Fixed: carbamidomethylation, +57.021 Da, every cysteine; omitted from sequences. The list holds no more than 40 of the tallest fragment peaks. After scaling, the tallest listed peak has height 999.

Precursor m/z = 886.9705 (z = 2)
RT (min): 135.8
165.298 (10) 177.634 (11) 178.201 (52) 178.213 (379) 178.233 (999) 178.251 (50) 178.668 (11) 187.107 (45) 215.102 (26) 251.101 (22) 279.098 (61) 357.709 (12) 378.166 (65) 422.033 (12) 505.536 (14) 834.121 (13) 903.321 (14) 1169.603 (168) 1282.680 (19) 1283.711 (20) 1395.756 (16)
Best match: DYVLLPQEVWNQLR
Est. probability: 90%
Other possibilities: none in contention
Formula: C82H125N21O23
Mass error: +0.4 ppm
Explained intensity: 17%
Backbone bonds with an ion: 4 of 13
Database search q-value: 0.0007
Ion assignments: 1169.60 = y9 | 1282.68 = y10 | 1395.76 = y11 | 279.10 = b2 | 378.17 = b3 | 251.10 = a2

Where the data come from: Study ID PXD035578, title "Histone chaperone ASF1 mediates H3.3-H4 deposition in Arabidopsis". Organism: Arabidopsis thaliana. Sample conditions: strain: Col-0; method: IP-MS, 140 min gradient, Orbitrap. The peptides result from digestion with trypsin. Precursors were fragmented using HCD.